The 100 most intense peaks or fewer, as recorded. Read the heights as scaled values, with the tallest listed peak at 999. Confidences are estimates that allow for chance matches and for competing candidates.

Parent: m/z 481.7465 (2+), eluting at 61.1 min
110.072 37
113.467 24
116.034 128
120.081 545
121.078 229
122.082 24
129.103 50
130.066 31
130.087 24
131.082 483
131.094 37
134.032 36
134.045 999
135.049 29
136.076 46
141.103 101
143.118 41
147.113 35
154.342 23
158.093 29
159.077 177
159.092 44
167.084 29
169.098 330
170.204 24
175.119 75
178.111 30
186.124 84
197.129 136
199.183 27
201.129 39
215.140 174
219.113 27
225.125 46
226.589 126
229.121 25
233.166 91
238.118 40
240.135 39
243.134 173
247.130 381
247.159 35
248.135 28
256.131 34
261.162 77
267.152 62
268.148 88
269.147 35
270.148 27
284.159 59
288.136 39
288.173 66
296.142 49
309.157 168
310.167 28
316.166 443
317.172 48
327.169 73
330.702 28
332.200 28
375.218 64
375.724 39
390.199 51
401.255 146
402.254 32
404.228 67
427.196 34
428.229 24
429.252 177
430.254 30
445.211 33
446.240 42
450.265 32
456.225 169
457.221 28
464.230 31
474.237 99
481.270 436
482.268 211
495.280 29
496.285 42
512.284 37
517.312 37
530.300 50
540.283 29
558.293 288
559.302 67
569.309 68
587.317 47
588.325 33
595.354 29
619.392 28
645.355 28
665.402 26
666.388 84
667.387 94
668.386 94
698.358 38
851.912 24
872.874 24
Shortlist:
1. SAPAFIELD: almost certain, 99%
Modifications: none
Formula: C44H67N9O15
Monoisotopic mass: 961.4757 Da
Error: +2.9 ppm
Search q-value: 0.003
Organism: Arabidopsis thaliana
Termini: one end was not made by the enzyme
Peak identities: y1-H2O at 116.034, immonium F at 120.081, a2 at 131.082, y1 at 134.045, y1 13C at 135.049, int(AP-CO) at 141.103, b2 at 159.077, int(AP) at 169.098, int(IE-CO) at 215.140, int(AF) at 219.113, int(IE-H2O) at 225.125, y2-H2O at 229.121, int(FI-CO) at 233.166, b3-H2O at 238.118, int(APA) at 240.135, int(IE) at 243.134, y2 at 247.130, y2 13C at 248.135, b3 at 256.131, int(FI) at 261.162, b4-H2O at 309.157, int(PAF) at 316.166, int(PAF) 13C at 317.172, b4 at 327.169, int(AFI) at 332.200, int(PAFI) at 429.252, int(PAFI) 13C at 430.254, a5 at 446.240, b5-H2O at 456.225, b5 at 474.237, int(PAFIE) at 558.293, b6-H2O at 569.309, b6 at 587.317, b6 13C at 588.325, b7-H2O at 698.358

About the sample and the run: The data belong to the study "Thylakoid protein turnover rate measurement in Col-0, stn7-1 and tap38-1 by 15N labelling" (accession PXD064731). Source organism: Arabidopsis thaliana. Recorded for this sample: strain: Col-0; genotype: wild type; treatment: 15N metabolic labelling. Proteolysis was carried out with trypsin. Spectra were recorded on Orbitrap Exploris 240 using HCD fragmentation.